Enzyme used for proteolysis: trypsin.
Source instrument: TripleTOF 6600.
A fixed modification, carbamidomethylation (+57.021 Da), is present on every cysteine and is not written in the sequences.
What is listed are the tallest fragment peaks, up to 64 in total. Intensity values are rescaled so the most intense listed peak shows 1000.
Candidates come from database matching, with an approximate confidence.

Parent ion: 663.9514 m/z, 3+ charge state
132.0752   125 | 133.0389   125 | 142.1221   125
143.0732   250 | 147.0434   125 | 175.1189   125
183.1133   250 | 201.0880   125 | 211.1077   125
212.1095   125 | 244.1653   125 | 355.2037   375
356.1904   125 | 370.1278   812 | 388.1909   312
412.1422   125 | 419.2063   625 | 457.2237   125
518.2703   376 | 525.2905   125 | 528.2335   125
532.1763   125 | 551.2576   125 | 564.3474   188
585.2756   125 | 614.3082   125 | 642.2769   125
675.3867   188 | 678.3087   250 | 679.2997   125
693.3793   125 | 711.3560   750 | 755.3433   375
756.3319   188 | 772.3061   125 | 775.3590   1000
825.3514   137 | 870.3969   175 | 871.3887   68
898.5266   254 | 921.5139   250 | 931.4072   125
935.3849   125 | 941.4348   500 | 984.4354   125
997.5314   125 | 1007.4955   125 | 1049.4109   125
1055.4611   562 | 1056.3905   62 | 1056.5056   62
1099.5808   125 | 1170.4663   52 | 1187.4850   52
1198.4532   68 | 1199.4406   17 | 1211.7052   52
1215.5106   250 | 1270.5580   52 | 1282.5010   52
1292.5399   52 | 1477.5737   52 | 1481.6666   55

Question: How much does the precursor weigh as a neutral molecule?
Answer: 1988.832 Da, obtained as 3 × (m/z − 1.00728).

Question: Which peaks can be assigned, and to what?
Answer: 175.1189 -> y1, 419.2063 -> y3, 518.2703 -> y4, 678.3087 -> y5, 775.3590 -> y6, 935.3849 -> y7, 551.2576 -> b6, 755.3433 -> b8, 941.4348 -> b9, 1055.4611 -> b10, 528.2335 -> b10²⁺, 1215.5106 -> b11, 614.3082 -> y5-CH4SO, 711.3560 -> y6-CH4SO, 871.3887 -> y7-CH4SO, 1198.4532 -> b11-NH3

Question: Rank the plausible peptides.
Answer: {"AAEAAHGFWNCPCVPM(+15.99)R": "probable, 85%"}

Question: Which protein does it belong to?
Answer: Ferredoxin-thioredoxin reductase catalytic chain, chloroplastic (LOC101496700, A0A1S2XH89), residues 92 to 108.

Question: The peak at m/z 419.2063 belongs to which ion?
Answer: The ion at m/z 419.2063 is y3, corresponding to the last 3 residues (PMR), charge 1+.

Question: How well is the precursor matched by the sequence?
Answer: Computed m/z 663.9554, giving -6.0 ppm error.